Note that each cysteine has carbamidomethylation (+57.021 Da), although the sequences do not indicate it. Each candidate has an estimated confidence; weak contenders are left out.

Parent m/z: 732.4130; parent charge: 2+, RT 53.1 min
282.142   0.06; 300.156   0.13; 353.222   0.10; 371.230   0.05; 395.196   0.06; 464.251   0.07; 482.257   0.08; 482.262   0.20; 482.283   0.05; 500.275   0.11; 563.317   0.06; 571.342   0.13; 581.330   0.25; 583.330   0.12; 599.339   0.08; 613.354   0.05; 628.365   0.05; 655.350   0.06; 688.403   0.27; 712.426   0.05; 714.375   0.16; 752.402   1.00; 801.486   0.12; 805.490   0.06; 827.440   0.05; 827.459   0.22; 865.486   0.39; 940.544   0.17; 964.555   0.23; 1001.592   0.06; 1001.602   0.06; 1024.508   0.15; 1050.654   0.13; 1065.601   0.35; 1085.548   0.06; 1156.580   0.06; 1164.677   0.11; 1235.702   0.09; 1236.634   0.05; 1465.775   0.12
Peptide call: EVAVTVIPFIM[+15.9949]TK, probability 0.99
Error: +0.6 ppm | Backbone bonds with an ion: 8 of 12 | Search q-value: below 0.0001 | Precursor neutral mass: 1462.811 Da | Residues whose order the peaks leave open: E1-V2, F9-I10, M11-K13
Assigned peaks: y6 752.402, y7 865.486, y9 1065.601, y6-CH4SO 688.403, b6-H2O 581.330, y8 964.555, b5-H2O 482.262, a6 571.342, b3 300.156, y7-CH4SO 801.486, y10 1164.677, b5 500.275, y11 1235.702, b6 599.339, y3 395.196, y5 655.350, y9-CH4SO 1001.602, b3-H2O 282.142, b7 712.426, internal VAVT 371.230

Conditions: The specimen is from Chryseobacterium nematophagum. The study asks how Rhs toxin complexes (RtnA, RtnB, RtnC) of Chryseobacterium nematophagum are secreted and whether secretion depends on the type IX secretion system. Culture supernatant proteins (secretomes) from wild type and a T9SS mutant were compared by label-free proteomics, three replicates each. Sample details: material: culture supernatant (secreted proteins); time: overnight culture; extract: TCA precipitation. The digestion used trypsin. Instrument | timsTOF HT.